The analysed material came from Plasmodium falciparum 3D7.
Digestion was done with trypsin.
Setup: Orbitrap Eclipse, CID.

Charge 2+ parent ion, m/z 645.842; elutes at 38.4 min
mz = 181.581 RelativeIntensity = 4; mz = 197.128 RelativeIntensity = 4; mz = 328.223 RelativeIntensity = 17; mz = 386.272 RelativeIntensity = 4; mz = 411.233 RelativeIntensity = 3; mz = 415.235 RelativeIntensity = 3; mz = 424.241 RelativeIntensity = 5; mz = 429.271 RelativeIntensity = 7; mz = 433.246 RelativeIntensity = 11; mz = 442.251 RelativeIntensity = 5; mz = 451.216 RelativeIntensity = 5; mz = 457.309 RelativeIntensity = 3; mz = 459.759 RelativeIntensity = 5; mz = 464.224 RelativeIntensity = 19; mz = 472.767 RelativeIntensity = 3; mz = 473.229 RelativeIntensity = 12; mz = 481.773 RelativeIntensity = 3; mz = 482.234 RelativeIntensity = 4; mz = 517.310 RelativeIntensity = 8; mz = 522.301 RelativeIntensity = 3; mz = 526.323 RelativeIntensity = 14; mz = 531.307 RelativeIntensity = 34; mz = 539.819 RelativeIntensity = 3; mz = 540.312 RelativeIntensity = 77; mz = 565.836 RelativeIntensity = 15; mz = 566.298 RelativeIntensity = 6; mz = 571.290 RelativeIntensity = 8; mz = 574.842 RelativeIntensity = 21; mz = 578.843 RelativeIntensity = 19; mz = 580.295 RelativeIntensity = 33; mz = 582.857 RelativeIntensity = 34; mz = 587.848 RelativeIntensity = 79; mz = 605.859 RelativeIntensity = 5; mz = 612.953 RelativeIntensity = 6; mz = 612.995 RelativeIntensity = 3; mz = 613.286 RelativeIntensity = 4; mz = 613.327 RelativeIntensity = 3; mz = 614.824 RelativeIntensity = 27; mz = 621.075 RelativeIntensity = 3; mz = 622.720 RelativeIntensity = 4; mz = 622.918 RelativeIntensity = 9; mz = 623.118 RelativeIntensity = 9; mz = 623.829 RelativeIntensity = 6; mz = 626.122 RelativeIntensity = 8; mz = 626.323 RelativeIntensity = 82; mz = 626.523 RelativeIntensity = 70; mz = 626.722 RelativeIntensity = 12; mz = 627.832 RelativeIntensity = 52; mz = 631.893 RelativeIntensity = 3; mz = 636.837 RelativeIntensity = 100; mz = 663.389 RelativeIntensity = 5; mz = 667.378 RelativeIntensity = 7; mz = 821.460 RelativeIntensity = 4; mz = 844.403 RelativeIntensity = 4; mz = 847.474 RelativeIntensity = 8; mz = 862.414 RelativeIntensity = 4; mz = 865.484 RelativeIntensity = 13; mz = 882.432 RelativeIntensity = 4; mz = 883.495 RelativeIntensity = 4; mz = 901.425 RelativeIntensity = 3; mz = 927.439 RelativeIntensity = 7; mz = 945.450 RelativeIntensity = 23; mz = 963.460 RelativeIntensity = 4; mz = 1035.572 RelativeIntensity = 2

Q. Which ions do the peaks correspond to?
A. 328.223: y3; 429.271: y4; 667.378: y6; 386.272: b1; 457.309: b2; 862.414: b5; 963.460: b6; 482.234: b6 2+; 580.295: b8 2+; 663.389: b4-H3PO4; 844.403: b5-H2O; 865.484: b6-H3PO4; 945.450: b6-H2O; 433.246: b6-H3PO4 2+; 473.229: b6-H2O 2+; 481.773: b7-H3PO4 2+; 531.307: b8-H3PO4 2+; 571.290: b8-H2O 2+; 636.837: prec-H2O 2+

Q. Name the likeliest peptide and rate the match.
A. (+229.16)-RAS(+79.97)HTTPVL
Confidence in the match: very strong

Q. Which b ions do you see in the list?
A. b1, b2, b5, b6 and b8.

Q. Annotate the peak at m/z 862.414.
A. What appears at m/z 862.414 is b5, namely the first 5 residues (RASHT), charge 1+.